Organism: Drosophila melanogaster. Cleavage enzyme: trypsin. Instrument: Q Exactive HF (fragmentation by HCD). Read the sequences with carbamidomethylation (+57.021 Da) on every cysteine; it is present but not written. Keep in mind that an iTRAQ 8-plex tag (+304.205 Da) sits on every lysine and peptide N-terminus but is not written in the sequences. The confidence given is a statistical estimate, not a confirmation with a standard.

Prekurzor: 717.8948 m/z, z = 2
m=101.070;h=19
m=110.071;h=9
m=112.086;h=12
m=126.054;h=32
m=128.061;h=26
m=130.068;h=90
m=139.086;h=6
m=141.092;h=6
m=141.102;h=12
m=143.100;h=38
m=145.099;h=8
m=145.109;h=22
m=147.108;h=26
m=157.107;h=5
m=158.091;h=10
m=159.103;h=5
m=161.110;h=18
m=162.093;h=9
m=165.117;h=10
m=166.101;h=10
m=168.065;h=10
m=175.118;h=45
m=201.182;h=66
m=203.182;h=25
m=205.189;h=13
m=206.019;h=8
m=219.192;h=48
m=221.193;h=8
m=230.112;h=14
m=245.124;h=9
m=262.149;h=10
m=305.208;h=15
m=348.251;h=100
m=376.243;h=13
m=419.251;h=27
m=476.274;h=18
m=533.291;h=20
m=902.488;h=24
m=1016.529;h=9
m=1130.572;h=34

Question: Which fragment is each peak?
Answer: y_1 (175.118) | b_1 (419.251) | y_8 (902.488) | b_2 (533.291) | y_4 (476.274) | whole tag (305.208) | Imm-R-NH3 (112.086) | y_1-NH3 (158.091) | y_2 (262.149) | y_2-NH3 (245.124) | y_9 (1016.529) | y_1-H2O (157.107)

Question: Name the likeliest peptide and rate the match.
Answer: NNPSLETISR 99%

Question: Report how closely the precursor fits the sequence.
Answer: Calculation gives m/z 717.8963, hence an error of -2.1 ppm.